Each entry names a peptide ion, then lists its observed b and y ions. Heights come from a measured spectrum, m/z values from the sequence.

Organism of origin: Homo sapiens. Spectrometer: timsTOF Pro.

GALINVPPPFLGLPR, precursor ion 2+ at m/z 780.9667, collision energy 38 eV
242.150 41 b3
469.277 67 b5
568.345 89 b6
665.398 28 b7
762.451 67 b8
799.482 9 y7
896.535 38 y8
993.588 100 y9
1092.656 36 y10
1206.699 37 y11

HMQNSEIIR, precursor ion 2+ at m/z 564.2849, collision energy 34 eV
269.107 61 b2
511.208 87 b4
530.330 29 y4
617.362 71 y5
727.283 57 b6
731.405 84 y6
859.463 99 y7
990.504 100 y8

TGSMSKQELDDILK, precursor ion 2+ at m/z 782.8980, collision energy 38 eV
260.197 94 y2
592.276 46 b6
603.335 73 y5
720.334 64 b7
845.461 76 y7
849.377 49 b8
962.461 94 b9
973.520 54 y8
1101.615 10 y9
1188.647 74 y10
1192.515 71 b11
1305.599 100 b12

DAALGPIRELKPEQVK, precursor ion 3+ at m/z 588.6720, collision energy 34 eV
503.282 100 y4
600.335 46 y5
638.351 31 b7
668.901 75 y11(2+)
697.412 43 y12(2+)
753.954 32 y13(2+)
789.472 66 y14(2+)
923.495 18 b9

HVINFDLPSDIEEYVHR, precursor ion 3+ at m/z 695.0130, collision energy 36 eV
237.135 11 b2
312.178 19 y2
350.219 16 b3
363.682 11 b6(2+)
411.246 11 y3
464.262 15 b4
473.243 18 y7(2+)
530.757 21 y8(2+)
569.780 14 b10(2+)
574.273 9 y9(2+)
574.310 11 y4
611.330 34 b5
622.799 69 y10(2+)
679.341 1 y11(2+)
703.352 18 y5
726.357 100 b6
832.395 59 y6
839.441 55 b7
923.952 15 y15(2+)
945.479 13 y7
1023.526 6 b9
1060.506 31 y8
1138.553 12 b10
1147.538 21 y9
1244.591 23 y10
1251.637 7 b11
1472.702 11 y12

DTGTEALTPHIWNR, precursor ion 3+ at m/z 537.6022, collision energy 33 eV
289.162 77 y2
475.241 61 y3
588.325 100 y4
669.352 49 y11(2+)
822.437 26 y6
923.485 84 y7
1036.569 52 y8

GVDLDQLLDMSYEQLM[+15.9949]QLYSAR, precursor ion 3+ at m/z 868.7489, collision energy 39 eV
333.188 52 y3
385.208 16 b4
442.718 45 y7(2+)
496.251 100 y4
500.235 34 b5
563.290 36 y9(2+)
609.336 35 y5
627.811 60 y10(2+)
628.294 12 b6
737.394 33 y6
741.378 43 b7
875.892 43 y14(2+)
884.429 43 y7
969.489 22 b9
997.514 35 y8
1100.529 21 b10
1254.615 28 y10
1417.678 20 y11

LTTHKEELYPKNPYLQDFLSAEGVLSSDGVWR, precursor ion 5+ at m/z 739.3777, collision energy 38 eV
361.198 50 y2
476.759 78 b8(2+)
517.288 100 y4
558.290 64 b9(2+)
581.341 49 b5
606.817 20 b10(2+)
632.315 36 y5
719.347 40 y6
806.379 51 y7
839.426 33 b7
857.944 41 b14(2+)
914.486 51 b15(2+)
919.463 59 y8
952.510 48 b8
978.515 48 b16(2+)
1036.028 52 b17(2+)
1075.553 15 y10
1109.563 46 b18(2+)
1115.573 48 b9
1209.621 67 b20(2+)
1338.171 38 b23(2+)

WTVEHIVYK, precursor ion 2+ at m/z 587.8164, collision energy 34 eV
288.134 60 b2
310.176 92 y2
516.245 78 b4
653.304 40 b5
659.388 84 y5
766.388 69 b6
788.430 100 y6
887.499 68 y7
988.546 55 y8
1028.520 52 b8

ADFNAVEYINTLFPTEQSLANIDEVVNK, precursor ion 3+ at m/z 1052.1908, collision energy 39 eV
261.156 75 y2
360.224 74 y3
519.220 48 b5
588.335 42 y5
618.288 73 b6
703.362 80 y6
747.331 50 b7
816.446 48 y7
828.926 100 y15(2+)
902.460 62 y16(2+)
910.394 29 b8
930.489 53 y8
959.002 30 y17(2+)
1001.526 61 y9
1009.526 45 y18(2+)
1023.478 44 b9
1066.547 45 y19(2+)
1114.610 71 y10
1123.089 55 y20(2+)
1318.676 31 y23(2+)
1351.653 26 b12
1498.721 14 b13
1656.844 32 y15

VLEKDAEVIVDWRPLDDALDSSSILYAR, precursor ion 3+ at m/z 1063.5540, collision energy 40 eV
470.297 40 b4
585.324 37 b5
940.002 52 b16(2+)
989.505 32 y17(2+)
1011.511 100 y9
1047.019 50 y18(2+)
1096.625 65 b10
1195.632 33 y11
1211.652 31 b11

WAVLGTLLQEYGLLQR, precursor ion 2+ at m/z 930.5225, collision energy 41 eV
357.192 73 b3
416.262 99 y3
470.276 44 b4
529.346 90 y4
749.430 66 y6
878.473 81 y7
982.572 100 b9

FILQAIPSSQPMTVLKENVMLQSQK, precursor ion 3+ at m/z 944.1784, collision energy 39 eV
261.160 19 b2
374.244 36 b3
502.302 37 b4
573.340 55 b5
602.821 39 y10(2+)
603.346 28 y5
686.424 76 b6
873.468 16 y15(2+)
942.519 20 b17(2+)
947.498 26 y8
1073.056 100 y19(2+)
1129.598 18 y20(2+)
1165.116 23 y21(2+)
1204.635 20 y10
1229.146 21 y22(2+)
1285.688 18 y23(2+)